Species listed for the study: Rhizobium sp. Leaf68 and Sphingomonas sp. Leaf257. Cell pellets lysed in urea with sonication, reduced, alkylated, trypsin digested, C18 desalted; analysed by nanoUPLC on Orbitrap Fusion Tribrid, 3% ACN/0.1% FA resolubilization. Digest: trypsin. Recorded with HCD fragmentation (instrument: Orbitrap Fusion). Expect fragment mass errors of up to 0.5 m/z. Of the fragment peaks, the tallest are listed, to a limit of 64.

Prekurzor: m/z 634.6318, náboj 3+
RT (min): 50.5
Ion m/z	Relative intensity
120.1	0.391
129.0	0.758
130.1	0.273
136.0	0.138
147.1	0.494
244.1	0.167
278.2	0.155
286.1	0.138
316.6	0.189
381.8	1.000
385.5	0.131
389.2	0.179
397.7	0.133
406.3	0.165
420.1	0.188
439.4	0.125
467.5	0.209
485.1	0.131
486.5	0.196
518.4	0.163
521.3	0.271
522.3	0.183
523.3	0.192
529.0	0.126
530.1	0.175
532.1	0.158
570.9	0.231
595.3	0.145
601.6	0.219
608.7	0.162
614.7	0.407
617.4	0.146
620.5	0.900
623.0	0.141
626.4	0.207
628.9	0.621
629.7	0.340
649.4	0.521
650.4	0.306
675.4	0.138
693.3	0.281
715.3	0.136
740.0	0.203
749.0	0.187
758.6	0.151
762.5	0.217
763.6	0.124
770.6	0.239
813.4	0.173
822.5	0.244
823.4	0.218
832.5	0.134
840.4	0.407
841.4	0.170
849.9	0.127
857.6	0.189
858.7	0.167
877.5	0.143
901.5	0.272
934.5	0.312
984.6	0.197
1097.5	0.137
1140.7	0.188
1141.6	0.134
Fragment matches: 147.1 -> y1 +K, 278.2 -> y2 +M, 406.3 -> y3 +Q, 521.3 -> y4 +D, 649.4 -> y5 +K, 762.5 -> y6 +I, 381.8 -> y6++, 877.5 -> y7 +D, 439.4 -> y7++, 934.5 -> y8 +G, 532.1 -> y9++ +Q, 901.5 -> y15++, 601.6 -> y15+++, 530.1 -> b5, 693.3 -> b6 +Y, 840.4 -> b7 +F, 570.9 -> b10++ +QGD, 749.0 -> b13++ +IKD, 129.0 -> y1-H2O, 389.2 -> y3-NH3, 675.4 -> b6-H2O, 740.0 -> b13-H2O++, 822.5 -> y13++ or b7-H2O, 628.9 -> parent-H2O+++, 120.1 -> Imm-F, 136.0 -> Imm-Y, 763.6 -> y6 isotope, 841.4 -> b7 isotope
Putative peptide: [Carbamyl]-GSADRYFQGDIKDQMK
Confidence: likely
Other candidates: none close